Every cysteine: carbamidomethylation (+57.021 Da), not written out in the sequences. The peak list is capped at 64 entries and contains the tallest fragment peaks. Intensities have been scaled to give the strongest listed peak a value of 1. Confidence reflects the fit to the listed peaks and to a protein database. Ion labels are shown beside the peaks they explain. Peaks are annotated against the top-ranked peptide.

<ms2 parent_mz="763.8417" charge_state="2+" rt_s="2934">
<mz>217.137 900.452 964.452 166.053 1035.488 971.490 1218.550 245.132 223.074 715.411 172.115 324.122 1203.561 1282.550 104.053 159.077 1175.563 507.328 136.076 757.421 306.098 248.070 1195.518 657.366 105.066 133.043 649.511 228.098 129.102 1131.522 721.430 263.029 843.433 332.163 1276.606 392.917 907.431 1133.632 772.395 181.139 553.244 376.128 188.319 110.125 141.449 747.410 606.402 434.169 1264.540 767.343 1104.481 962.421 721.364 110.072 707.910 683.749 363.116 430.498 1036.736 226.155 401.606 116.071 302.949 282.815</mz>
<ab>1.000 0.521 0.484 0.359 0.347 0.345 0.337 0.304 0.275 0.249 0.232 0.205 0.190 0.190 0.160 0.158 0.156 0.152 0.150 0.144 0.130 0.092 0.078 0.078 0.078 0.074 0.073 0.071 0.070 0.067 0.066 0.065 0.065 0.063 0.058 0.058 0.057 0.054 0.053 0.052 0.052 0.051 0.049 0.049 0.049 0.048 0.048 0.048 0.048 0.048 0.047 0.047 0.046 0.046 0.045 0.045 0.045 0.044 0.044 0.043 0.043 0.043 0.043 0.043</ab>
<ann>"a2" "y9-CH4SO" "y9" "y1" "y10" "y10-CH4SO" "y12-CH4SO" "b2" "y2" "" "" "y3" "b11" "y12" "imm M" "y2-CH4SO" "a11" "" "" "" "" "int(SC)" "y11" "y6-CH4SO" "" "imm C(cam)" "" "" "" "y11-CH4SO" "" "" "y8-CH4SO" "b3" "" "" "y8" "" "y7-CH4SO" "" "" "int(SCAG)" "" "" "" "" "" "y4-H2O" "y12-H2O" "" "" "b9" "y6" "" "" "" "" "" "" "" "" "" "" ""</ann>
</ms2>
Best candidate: MLSCAGADRLQTGM(+15.99)
Confidence: secure
Mods: oxidation on M14
Chemical formula: C59H103N19O22S3
Calculated monoisotopic mass: 1525.6687 Da
Backbone bonds with an ion: 10 of 13
Precursor neutral mass: 1525.669 Da
Order not shown by the fragments: M1-L2, A7-D8, L10-Q11

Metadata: organism=Homo sapiens. Sample details: material: T lymphocyte nuclei; extract: TiO2 phosphopeptide enrichment; silac mix: resting vs IL-2 stimulated 5 min. How were the ions fragmented? By HCD.